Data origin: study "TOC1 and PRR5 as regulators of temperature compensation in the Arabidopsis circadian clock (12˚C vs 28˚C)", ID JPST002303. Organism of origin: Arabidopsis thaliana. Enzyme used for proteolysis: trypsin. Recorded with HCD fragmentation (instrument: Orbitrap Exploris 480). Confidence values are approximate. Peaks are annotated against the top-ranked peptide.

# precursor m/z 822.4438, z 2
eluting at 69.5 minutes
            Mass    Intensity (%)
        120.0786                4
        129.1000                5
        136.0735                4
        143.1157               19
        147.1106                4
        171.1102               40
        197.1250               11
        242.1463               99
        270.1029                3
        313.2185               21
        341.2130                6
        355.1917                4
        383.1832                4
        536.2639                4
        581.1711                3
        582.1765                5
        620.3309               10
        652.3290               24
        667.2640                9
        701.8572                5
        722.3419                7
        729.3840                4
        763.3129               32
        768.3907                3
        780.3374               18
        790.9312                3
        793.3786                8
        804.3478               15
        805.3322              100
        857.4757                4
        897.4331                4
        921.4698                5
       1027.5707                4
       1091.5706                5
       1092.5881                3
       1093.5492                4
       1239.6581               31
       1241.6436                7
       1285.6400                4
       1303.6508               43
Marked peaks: 242.1463 b3; 1303.6508 y11; 171.1102 b2; 1239.6581 y11-CH4SO; 652.3290 y11++; 313.2185 a4; 143.1157 a2; 197.1250 VP internal; 620.3309 y11-CH4SO++; 793.3786 y6; 722.3419 y5; 341.2130 b4; 921.4698 y7; 129.1000 y1-H2O; 701.8572 y12++; 1091.5706 y9; 857.4757 y7-CH4SO; 729.3840 y6-CH4SO; 147.1106 y1; 1027.5707 y9-CH4SO; 383.1832 AVPD internal; 536.2639 y4; 1285.6400 y11-H2O; 270.1029 PDG internal
Top hit: VAAVPDGLKAWEM[Oxidation]LK
Confidence: almost certain
PTMs: oxidation on M13 | Elemental formula: C75H122N18O21S | Monoisotopic mass: 1642.8753 Da | Intensity explained: 63% | Backbone bonds with an ion: 9 of 14 | Measured neutral mass: 1642.873 Da | Stretches of unproven order: V1-A2, P5-D6, G7-L8, E12-L14